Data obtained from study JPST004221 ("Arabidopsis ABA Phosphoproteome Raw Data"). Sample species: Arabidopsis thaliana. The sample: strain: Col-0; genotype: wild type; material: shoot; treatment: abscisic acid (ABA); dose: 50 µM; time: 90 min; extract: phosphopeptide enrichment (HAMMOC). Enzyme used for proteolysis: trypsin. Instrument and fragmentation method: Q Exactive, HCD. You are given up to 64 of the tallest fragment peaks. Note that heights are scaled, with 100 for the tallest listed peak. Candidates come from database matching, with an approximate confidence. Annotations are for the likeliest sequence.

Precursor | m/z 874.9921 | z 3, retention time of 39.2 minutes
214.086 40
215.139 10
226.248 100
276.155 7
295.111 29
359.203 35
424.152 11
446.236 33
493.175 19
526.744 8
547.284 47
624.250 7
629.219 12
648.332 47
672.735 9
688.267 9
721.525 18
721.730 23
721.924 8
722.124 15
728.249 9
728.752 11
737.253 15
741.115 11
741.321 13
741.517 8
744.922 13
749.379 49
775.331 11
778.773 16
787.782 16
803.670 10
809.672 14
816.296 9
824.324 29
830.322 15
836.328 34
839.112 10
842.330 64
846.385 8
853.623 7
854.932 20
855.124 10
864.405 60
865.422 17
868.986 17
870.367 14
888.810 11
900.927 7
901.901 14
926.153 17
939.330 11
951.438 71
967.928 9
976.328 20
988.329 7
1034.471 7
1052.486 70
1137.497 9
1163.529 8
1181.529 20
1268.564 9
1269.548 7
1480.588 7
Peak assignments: 359.203 = y3 | 446.236 = y4 | 547.284 = y5 | 648.332 = y6 | 749.379 = y7 | 864.405 = y8 | 951.438 = y9 | 1052.486 = y10 | 526.744 = y10^2+ | 1181.529 = y11 | 1268.564 = y12 | 824.324 = y15^2+ | 295.111 = b2 | 424.152 = b3 | 816.296 = b6 | 976.328 = b7 | 721.730 = b11^2+ | 988.329 = b16^2+ | 1034.471 = y10-H2O | 775.331 = y15-H3PO4^2+ | 967.928 = y18-H3PO4^2+ | 493.175 = b4-H3PO4 | 629.219 = b10-H3PO4^2+ | 672.735 = b11-H3PO4^2+ | 737.253 = b12-H3PO4^2+ | 787.782 = b13-H3PO4^2+ | 888.810 = b15-H3PO4^2+ | 939.330 = b16-H3PO4^2+ | 842.330 = precursor-H3PO4^3+ | 868.986 = precursor-H2O^3+
Likeliest peptide: FM[+15.9949]ES[+79.9663]PKC[+57.0215]PS[+79.9663]DSETSDTTTSPSR (confidence 0.98)
Mods: oxidation on M2, phosphorylation on S4, carbamidomethylation on C7 and phosphorylation on S9
Elemental formula: C98H157N27O49P2S2
Monoisotopic mass: 2621.9540 Da
Precursor mass error: +0.2 ppm
Matched intensity: 60%
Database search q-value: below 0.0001
Neutral mass: 2621.954 Da
Order not fixed by the main ion series: F1-M2, S4-K6, P8-D10, P20-R22